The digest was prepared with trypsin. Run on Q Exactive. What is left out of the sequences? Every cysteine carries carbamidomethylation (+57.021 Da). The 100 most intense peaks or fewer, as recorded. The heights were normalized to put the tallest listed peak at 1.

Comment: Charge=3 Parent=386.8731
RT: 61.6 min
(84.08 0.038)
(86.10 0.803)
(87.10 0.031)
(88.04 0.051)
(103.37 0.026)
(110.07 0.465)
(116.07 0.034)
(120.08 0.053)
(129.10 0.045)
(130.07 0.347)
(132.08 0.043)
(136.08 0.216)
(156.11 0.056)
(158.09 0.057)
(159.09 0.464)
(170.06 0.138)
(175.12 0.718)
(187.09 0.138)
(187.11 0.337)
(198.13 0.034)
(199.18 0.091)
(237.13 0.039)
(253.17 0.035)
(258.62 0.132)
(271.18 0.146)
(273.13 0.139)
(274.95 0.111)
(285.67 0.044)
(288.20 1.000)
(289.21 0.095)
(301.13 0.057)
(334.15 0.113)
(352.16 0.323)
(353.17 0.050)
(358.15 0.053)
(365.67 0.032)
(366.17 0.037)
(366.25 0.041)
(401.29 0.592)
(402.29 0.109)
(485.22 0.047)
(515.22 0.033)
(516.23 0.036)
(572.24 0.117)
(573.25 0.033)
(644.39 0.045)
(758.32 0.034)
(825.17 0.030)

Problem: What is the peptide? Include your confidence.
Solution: DVHYGWLIR [very strong]

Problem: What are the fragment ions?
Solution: y2 (288.20); immonium L/I (86.10); y1 (175.12); y3 (401.29); immonium H (110.07); immonium W (159.09); a2 (187.11); b3 (352.16); immonium Y (136.08); y2-NH3 (271.18); internal HY-CO (273.13); b5 (572.24); b3-H2O (334.15); y3 isotope (402.29); y2 isotope (289.21); y1-NH3 (158.09); internal HY (301.13); internal HYG (358.15); a1 (88.04); b3 isotope (353.17); y5 (644.39); y4-NH3(2+) (285.67); internal VH (237.13); b6 (758.32); b4 (515.22); b5 isotope (573.25); immonium L/I isotope (87.10)

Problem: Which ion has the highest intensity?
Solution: That's y2 at m/z 288.20, in other words the last 2 residues (IR), charge 1+.

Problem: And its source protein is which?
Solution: Cytochrome b (CYTB, A0A1P8NLW1), residues 69 to 77.

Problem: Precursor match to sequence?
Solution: With a calculated m/z of 386.8733, the error comes to -0.6 ppm.

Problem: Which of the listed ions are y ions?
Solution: y1, y2, y3 and y5.